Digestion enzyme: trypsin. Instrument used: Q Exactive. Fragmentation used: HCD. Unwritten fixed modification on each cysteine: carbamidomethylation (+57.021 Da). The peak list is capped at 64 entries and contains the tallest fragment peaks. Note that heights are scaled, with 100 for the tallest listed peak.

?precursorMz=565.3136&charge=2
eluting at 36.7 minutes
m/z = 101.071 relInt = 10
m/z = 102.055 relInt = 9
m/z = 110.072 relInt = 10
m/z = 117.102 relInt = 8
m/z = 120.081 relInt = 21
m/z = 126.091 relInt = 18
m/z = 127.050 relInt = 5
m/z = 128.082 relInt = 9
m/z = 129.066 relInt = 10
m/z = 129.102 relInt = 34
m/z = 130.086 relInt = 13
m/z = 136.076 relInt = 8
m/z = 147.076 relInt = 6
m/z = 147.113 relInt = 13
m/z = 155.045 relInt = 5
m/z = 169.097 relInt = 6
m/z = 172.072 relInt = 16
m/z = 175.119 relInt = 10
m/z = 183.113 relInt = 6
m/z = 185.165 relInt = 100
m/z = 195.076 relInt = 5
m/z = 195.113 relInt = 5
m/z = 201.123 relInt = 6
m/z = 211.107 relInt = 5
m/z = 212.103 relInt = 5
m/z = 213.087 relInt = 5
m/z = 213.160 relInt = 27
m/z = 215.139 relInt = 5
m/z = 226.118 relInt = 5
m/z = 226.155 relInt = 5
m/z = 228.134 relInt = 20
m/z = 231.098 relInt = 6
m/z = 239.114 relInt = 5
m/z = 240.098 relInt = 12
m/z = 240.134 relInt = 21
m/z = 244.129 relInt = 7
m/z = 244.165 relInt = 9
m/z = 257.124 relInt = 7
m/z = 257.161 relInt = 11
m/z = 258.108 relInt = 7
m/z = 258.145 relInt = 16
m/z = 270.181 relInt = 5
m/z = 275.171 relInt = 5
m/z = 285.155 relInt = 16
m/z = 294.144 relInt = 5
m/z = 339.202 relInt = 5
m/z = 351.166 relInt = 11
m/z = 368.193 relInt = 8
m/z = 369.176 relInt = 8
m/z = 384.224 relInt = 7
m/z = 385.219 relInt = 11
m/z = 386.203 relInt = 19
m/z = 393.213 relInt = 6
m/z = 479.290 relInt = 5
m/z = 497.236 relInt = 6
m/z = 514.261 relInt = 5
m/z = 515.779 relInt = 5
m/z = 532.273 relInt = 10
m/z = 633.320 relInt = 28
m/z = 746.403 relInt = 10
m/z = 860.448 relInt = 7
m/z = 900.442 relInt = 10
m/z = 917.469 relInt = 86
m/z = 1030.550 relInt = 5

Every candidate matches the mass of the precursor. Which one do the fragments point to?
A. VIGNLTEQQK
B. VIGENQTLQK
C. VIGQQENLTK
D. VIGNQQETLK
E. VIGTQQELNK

Result: A, VIGNLTEQQK. Looking at matched b and y ions, we get 12 for A, 8 for B, 7 for C, 9 for D and 7 for E.

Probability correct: 0.99
Matched peaks:
101.071  imm. Q
102.055  imm. E
129.102  y1-H2O
130.086  y1-NH3
147.113  y1
172.072  GN internal
185.165  a2
213.087  TE-H2O internal
213.160  b2
215.139  LT internal
228.134  NL internal
231.098  TE internal
240.098  EQ-H2O internal
257.124  QQ internal
257.161  y2-H2O
258.108  EQ internal
258.145  y2-NH3
270.181  b3
275.171  y2
285.155  IGN internal
384.224  b4
385.219  y3-H2O
386.203  y3-NH3
514.261  y4-H2O
515.779  y9^2
532.273  y4
633.320  y5
746.403  y6
860.448  y7
900.442  y8-NH3
917.469  y8
1030.550  y9